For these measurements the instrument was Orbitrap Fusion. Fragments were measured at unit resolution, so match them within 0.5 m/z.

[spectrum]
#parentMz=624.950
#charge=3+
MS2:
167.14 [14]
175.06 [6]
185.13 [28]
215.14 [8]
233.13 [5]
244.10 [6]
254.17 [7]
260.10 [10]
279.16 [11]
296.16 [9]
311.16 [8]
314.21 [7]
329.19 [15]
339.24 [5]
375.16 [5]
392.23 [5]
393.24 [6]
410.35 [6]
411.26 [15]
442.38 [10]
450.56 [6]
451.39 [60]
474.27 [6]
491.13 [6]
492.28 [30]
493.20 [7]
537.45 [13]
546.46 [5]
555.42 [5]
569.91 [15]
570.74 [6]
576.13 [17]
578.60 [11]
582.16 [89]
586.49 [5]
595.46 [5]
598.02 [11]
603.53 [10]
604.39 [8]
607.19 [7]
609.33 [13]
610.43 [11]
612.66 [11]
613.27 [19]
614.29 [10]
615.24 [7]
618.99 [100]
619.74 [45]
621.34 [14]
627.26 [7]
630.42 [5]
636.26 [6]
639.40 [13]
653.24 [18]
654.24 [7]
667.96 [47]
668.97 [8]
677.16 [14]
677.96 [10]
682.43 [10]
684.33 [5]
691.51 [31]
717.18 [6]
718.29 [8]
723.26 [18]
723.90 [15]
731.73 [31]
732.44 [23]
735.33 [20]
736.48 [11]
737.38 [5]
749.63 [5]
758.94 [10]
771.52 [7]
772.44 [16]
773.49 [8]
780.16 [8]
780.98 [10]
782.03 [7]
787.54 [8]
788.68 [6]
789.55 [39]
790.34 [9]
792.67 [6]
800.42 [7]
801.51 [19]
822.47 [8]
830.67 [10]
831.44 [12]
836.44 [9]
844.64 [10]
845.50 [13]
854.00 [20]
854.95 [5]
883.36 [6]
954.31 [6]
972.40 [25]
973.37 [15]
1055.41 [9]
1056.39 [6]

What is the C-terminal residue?
It is arginine (R).

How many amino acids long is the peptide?
16 residues long.

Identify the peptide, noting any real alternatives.
ER[+10.0083]DQGGFGDR[+10.0083]NEYGSR[+10.0083] (prob. 0.99)

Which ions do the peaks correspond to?
m/z 167.14: y_1-18
m/z 185.13: y_1
m/z 254.17: y_2-18
m/z 279.16: b_2-17
m/z 296.16: b_2
m/z 311.16: y_3-18 or y_5^2
m/z 329.19: y_3
m/z 393.24: b_3-18
m/z 411.26: b_3
m/z 451.39: y_7^2
m/z 474.27: y_4-18
m/z 492.28: y_4
m/z 493.20: y_4 M+1
m/z 537.45: y_9^2
m/z 569.91: b_10^2
m/z 582.16: y_15^3
m/z 618.99: p-18^3
m/z 621.34: y_5
m/z 636.26: b_6-17
m/z 639.40: y_11^2
m/z 653.24: b_6
m/z 654.24: b_6 M+1
m/z 667.96: y_12^2
m/z 682.43: b_12-18^2
m/z 691.51: b_12^2
m/z 718.29: y_6-17
m/z 731.73: y_13^2
m/z 735.33: y_6
m/z 736.48: y_6 M+1
m/z 789.55: y_14^2
m/z 800.42: b_7
m/z 801.51: b_14^2
m/z 972.40: b_9
m/z 973.37: b_9 M+1

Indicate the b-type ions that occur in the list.
b2, b3, b6, b7, b9, b10, b12 and b14.

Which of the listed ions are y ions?
y1, y3, y4, y5, y6, y7, y9, y11, y12, y13, y14 and y15.

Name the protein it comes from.
Far upstream element-binding protein 2 (KHSRP, Q92945), residues 305 to 320.